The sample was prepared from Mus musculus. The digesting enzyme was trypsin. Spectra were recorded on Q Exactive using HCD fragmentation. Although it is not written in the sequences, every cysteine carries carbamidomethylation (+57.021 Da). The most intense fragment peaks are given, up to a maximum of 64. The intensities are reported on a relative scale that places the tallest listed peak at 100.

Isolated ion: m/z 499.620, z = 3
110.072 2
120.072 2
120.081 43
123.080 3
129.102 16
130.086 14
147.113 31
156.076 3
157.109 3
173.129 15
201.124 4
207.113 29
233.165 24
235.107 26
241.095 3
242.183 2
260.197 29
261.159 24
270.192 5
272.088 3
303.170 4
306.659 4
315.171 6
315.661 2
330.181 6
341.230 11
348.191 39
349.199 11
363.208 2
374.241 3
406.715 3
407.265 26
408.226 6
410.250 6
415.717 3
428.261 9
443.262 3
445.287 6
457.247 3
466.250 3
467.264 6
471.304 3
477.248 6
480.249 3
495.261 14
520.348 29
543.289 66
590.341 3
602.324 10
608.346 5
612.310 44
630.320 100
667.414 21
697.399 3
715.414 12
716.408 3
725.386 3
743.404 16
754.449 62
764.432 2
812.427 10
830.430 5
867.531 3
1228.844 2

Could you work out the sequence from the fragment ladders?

The precursor at m/z 499.620 with charge 3+ has a neutral mass of 1495.838 Da.

y series from the C-terminal end, starting value H2O + H+ (19.018):
y1 147.113: +128.095 = K
y2 260.197: +113.084 = L/I
y3 407.265: +147.068 = F
y4 520.348: +113.083 = L/I
y5 667.414: +147.066 = F
y6 754.449: +87.035 = S
y7 867.531: +113.082 = L/I
Step from the last y ion to MH+: 629.31 = a stretch that the mass alone does not identify

b series, N-terminal end first, starting from the mass of a proton (1.007):
b2 270.192: +269.185 = a mass that would fit L/I + R
b3 341.230: +71.038 = A
b4 428.261: +87.031 = S
b5 543.289: +115.028 = D
b6 630.320: +87.031 = S
b7 743.404: +113.084 = L/I
b8 830.430: +87.026 = S

Sequence with mass gaps: [269.185 Da]ASDSLSFLFLK. I and L are not distinguished.

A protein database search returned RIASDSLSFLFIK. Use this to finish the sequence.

RI accounts for the 269.185 gap (calc. 269.185).
Peptide mass: 1495.840 Da (calculated).

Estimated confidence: 99%
Identified fragments:
  147.113 y1
  260.197 y2
  407.265 y3
  520.348 y4
  667.414 y5
  754.449 y6
  867.531 y7
  270.192 b2
  341.230 b3
  428.261 b4
  543.289 b5
  630.320 b6
  315.661 b6++
  743.404 b7
  830.430 b8
  415.717 b8++
  129.102 y1-H2O
  130.086 y1-NH3
  410.250 b4-H2O
  612.310 b6-H2O
  306.659 b6-H2O++
  725.386 b7-H2O
  812.427 b8-H2O
  406.715 b8-H2O++
  480.249 b9-H2O++
  602.324 a6
  715.414 a7
  173.129 internal-SL-CO
  201.124 internal-SL
  207.113 internal-SF-CO
  233.165 internal-FL-CO
  235.107 internal-SF
  261.159 internal-FL
  330.181 internal-LSF-H2O
  348.191 internal-LSF
  374.241 internal-LFI
  408.226 internal-FLF
  495.261 internal-SFLF
  120.081 immonium F